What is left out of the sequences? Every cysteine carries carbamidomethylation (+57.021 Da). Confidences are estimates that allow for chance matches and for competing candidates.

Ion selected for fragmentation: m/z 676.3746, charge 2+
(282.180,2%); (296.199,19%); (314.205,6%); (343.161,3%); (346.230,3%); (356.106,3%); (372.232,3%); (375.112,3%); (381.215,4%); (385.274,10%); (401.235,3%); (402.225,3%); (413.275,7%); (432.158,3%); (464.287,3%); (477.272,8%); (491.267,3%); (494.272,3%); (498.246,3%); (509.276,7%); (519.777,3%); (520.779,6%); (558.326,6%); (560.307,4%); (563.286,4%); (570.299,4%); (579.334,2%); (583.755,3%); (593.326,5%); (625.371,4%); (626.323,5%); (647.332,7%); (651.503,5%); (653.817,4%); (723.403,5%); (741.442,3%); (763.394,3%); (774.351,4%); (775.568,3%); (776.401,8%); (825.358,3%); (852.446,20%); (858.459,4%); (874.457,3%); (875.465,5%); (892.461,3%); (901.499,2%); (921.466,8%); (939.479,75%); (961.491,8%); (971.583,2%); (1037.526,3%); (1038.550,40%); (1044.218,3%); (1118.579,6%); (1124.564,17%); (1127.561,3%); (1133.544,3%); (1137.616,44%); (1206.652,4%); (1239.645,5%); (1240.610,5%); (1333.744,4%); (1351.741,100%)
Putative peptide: ITVVSEK(hib)QFSK
Match confidence: very likely
Other possibilities: nothing close
Formula: C61H102N14O20
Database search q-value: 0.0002
Protein's organism: Mus musculus
Explained peaks:
296.199	b3-H2O
314.205	b3
381.215	y3
413.275	b4
477.272	b8-H2O^2+
491.267	y4-H2O
509.276	y4
519.777	y8^2+
560.307	y9-H2O^2+
723.403	y5
852.446	y6
921.466	y7-H2O
939.479	y7
1038.550	y8
1137.616	y9
1351.741	prec

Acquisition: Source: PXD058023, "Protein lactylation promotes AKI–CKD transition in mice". The origin of the sample is Mus musculus. The study asks whether protein lactylation drives the transition from acute kidney injury to chronic kidney disease in mice. Severe and moderate ischemic AKI models (35 or 25 min bilateral renal ischemia) were compared, and the lactylome of kidney tissue was profiled over time after injury. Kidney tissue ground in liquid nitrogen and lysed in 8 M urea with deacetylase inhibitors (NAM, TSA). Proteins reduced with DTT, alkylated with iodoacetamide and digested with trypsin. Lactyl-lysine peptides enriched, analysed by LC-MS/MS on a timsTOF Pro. Enzyme: trypsin. MS instrument: timsTOF Pro. Multiply charged fragments may be listed at their singly charged m/z, since the data were charge-deconvoluted.